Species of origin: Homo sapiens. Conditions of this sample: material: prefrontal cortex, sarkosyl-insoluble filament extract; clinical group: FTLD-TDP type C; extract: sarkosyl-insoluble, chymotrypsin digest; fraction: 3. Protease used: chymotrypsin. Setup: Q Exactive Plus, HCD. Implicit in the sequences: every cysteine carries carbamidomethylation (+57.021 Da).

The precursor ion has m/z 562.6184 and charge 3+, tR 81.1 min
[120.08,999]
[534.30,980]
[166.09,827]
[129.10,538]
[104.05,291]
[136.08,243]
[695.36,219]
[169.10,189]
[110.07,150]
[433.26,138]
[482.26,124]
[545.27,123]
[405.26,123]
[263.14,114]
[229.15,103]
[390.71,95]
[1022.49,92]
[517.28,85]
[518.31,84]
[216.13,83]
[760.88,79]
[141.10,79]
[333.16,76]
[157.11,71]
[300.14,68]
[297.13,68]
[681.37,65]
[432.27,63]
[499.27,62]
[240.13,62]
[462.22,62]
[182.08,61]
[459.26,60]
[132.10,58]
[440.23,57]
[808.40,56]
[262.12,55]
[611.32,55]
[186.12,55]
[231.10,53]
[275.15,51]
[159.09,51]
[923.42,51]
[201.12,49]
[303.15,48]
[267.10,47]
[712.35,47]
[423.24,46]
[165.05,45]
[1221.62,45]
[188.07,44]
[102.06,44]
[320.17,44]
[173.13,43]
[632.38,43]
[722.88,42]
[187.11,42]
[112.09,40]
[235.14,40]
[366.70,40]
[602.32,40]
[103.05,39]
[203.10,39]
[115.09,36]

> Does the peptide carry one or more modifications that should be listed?
Negative.

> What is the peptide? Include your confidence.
{"SKKDWYDVKAPAMF": 0.99}

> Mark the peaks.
{"120.08": "imm(F)", "166.09": "y1", "104.05": "imm(M)", "136.08": "imm(Y)", "695.36": "b12(2+)", "169.10": "int. AP", "1022.49": "b8", "216.13": "b2", "760.88": "b13(2+)", "141.10": "int. AP-28", "300.14": "int. PAM", "297.13": "y2", "240.13": "int. APA", "462.22": "b7(2+)", "459.26": "b4", "808.40": "b6", "611.32": "b10(2+)", "159.09": "imm(W)", "923.42": "b7", "1221.62": "b10", "602.32": "b10-18(2+)"}

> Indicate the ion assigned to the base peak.
That's imm(F) at m/z 120.08, in other words the immonium ion of phenylalanine.

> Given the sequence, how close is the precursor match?
Theoretical m/z 562.6167; mass error +3.0 ppm.